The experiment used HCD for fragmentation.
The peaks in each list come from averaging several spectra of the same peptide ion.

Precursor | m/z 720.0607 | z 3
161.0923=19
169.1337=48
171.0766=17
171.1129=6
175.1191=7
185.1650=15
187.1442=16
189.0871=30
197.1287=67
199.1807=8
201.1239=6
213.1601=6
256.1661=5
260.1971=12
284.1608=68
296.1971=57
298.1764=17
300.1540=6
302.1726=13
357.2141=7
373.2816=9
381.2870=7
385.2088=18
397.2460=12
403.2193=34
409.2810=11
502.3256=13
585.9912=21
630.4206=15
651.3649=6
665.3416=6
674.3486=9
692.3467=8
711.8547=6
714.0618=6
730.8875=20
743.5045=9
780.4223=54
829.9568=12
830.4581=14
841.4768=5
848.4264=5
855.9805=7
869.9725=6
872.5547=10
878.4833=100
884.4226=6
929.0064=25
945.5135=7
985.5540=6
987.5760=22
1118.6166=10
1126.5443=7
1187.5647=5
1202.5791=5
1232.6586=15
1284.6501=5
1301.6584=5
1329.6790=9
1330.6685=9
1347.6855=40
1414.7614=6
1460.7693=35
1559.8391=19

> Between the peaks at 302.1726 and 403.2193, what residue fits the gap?
Peak-to-peak difference 101.0467; matches threonine (T), residue mass 101.0477.

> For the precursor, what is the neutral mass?
The expression (m/z − 1.00728) × 3 evaluates to 2157.160 Da.

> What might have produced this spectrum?
STLTPVVIS[Formyl]NMDEIKELIK [firm, 99%]

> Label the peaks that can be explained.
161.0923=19 a2
169.1337=48 internal PV-CO
171.0766=17 b2-H2O
171.1129=6 unassigned
175.1191=7 unassigned
185.1650=15 internal VI-CO
187.1442=16 y3^2+
189.0871=30 b2
197.1287=67 internal PV
199.1807=8 unassigned
201.1239=6 unassigned
213.1601=6 internal VI
256.1661=5 unassigned
260.1971=12 y2
284.1608=68 b3-H2O
296.1971=57 internal PVV
298.1764=17 internal TPV
300.1540=6 unassigned
302.1726=13 b3
357.2141=7 unassigned
373.2816=9 y3
381.2870=7 unassigned
385.2088=18 b4-H2O
397.2460=12 internal TPVV
403.2193=34 b4
409.2810=11 internal PVVI
502.3256=13 y4
585.9912=21 unassigned
630.4206=15 y5
651.3649=6 unassigned
665.3416=6 y11-H2O^2+
674.3486=9 y11^2+
692.3467=8 unassigned
711.8547=6 unassigned
714.0618=6 p-H2O^3+
730.8875=20 y12^2+
743.5045=9 y6
780.4223=54 y13^2+
829.9568=12 y14^2+
830.4581=14 y14^2+ isotope
841.4768=5 unassigned
848.4264=5 unassigned
855.9805=7 unassigned
869.9725=6 y15-NH3^2+
872.5547=10 y7
878.4833=100 y15^2+
884.4226=6 unassigned
929.0064=25 y16^2+
945.5135=7 unassigned
985.5540=6 y17^2+
987.5760=22 y8
1118.6166=10 y9
1126.5443=7 unassigned
1187.5647=5 unassigned
1202.5791=5 unassigned
1232.6586=15 y10
1284.6501=5 unassigned
1301.6584=5 unassigned
1329.6790=9 y11-H2O
1330.6685=9 y11-NH3
1347.6855=40 y11
1414.7614=6 unassigned
1460.7693=35 y12
1559.8391=19 y13

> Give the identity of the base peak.
Peak m/z 878.4833 -> y15^2+: the last 15 residues (PVVISNMDEIKELIK), charge 2+.